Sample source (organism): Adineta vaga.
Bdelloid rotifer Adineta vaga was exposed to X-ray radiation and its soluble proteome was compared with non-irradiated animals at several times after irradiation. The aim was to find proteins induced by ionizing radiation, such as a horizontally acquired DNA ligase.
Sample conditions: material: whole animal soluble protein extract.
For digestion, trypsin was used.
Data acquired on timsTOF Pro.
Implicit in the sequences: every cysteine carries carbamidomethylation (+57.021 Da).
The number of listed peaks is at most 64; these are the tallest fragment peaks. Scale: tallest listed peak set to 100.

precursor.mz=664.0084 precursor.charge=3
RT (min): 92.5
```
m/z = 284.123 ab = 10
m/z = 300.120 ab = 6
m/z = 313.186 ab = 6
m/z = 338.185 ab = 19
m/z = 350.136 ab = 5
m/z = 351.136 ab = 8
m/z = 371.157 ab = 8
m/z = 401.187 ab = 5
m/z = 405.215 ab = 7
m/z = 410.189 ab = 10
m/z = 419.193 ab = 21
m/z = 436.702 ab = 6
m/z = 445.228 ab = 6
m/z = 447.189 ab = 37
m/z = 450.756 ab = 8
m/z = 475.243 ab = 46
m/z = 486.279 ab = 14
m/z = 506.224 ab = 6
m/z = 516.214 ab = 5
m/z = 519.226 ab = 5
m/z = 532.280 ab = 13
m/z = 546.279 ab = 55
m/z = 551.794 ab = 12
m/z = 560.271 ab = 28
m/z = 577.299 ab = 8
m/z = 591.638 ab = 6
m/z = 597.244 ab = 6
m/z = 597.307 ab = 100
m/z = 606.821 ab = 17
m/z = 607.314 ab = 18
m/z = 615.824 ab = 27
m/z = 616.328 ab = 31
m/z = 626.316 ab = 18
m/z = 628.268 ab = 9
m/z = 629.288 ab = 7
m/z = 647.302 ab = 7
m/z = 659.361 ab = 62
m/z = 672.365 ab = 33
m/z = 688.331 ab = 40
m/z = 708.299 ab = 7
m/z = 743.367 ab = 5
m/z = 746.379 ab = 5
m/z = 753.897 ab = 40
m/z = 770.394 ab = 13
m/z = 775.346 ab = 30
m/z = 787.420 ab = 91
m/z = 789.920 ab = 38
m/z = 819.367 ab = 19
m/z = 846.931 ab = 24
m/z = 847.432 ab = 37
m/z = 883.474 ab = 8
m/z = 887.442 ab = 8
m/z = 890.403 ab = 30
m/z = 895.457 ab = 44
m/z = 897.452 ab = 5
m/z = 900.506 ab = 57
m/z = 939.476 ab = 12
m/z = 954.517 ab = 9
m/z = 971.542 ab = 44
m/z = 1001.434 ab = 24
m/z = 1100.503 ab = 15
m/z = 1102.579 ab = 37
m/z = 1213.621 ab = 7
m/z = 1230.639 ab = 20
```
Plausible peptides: {"LSPDAYIQMALQLAHYR": "99%"}
Molecular formula: C90H140N24O25S; Precursor mass error: -5.4 ppm; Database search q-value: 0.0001; Observed mass: 1989.003 Da; Stretches of unproven order: D4-A5, Y16-R17
Explained peaks: 597.307 is y15³⁺, 787.420 is y6, 659.361 is y5, 900.506 is y7, 546.279 is y4, 475.243 is y3, 895.457 is y15²⁺, 971.542 is y8, 688.331 is internal PDAYIQ, 753.897 is y12²⁺, 1102.579 is y9, 447.189 is internal PDAY, 847.432 is y14²⁺+i, 672.365 is y11²⁺, 616.328 is y10²⁺+i, 560.271 is internal PDAYI, 615.824 is y10²⁺, 846.931 is y14²⁺, 1230.639 is y10, 338.185 is y2, 607.314 is y10-NH3²⁺, 626.316 is y16³⁺, 486.279 is y8²⁺, 770.394 is y6-NH3, 551.794 is y9²⁺, 284.123 is internal PDA, 954.517 is y8-NH3, 371.157 is internal SPDA, 883.474 is y7-NH3, 450.756 is y7²⁺, 1213.621 is y10-NH3, 629.288 is b6-H2O, 405.215 is internal YIQ, 647.302 is b6, 313.186 is internal ALQ, 300.120 is internal SPD, 350.136 is internal DAY